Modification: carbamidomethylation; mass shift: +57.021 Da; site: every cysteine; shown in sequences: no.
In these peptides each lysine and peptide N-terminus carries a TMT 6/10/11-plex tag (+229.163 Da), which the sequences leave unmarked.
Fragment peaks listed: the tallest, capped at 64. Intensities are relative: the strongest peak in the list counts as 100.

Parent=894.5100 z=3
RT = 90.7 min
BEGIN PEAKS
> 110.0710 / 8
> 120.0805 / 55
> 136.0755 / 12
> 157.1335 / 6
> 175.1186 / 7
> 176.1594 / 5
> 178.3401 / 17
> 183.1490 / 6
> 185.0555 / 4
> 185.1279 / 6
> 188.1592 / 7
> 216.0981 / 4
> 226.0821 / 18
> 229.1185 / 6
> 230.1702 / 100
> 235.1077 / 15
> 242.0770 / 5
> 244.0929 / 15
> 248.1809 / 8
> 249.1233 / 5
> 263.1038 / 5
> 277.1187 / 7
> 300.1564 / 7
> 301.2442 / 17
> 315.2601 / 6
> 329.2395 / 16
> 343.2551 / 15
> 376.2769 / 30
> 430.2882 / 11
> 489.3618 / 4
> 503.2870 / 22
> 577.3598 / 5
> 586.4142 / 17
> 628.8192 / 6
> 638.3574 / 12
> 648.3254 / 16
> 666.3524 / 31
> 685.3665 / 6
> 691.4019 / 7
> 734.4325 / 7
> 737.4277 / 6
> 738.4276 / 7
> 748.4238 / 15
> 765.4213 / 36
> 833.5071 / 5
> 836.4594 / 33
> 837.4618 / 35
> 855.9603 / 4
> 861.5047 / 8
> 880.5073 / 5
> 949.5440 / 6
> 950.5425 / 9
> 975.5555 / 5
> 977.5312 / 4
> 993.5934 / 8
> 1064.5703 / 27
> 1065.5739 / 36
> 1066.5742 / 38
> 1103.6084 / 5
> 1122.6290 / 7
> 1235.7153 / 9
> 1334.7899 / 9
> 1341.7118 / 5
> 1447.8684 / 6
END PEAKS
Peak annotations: none made
Best candidate: unassigned
Precursor neutral mass: 2680.508 Da

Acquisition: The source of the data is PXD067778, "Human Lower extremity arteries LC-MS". Species sampled: Homo sapiens. Sample conditions: material: lower extremity artery. The sample was digested using trypsin. MS2 spectra: HCD, acquired on TripleTOF 5600.